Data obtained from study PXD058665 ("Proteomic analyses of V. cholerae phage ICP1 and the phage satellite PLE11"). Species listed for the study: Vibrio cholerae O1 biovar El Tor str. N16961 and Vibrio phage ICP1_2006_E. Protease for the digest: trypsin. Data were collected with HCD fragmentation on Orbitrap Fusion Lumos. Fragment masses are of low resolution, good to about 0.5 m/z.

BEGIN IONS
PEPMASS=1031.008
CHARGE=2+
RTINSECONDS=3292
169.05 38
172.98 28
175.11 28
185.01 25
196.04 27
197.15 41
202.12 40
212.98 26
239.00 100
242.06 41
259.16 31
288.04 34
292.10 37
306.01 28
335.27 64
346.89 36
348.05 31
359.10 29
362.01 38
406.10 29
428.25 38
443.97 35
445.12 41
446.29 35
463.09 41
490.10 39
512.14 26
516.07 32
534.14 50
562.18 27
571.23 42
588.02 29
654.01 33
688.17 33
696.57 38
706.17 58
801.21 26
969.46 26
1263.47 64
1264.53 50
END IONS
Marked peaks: 335.27: y3 | 463.09: y4 | 534.14: y5 | 706.17: y7 | 1263.47: y12 | 696.57: y13^2 | 202.12: b2 | 259.16: b3 | 406.10: b4 | 588.02: y6-NH3 | 185.01: b2-NH3 | 490.10: b5-NH3 | 1264.53: y12 isotope
Best candidate: NSGM(+15.99)TYKPVVFDTAAQTSK
Conf.: almost certain, 99%
Not ruled out: none
Modifications: oxidation on M4 | Monoisotopic mass: 2059.9885 Da | Backbone bonds with an ion: 9 of 18 | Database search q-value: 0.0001 | Precursor neutral mass: 2060.001 Da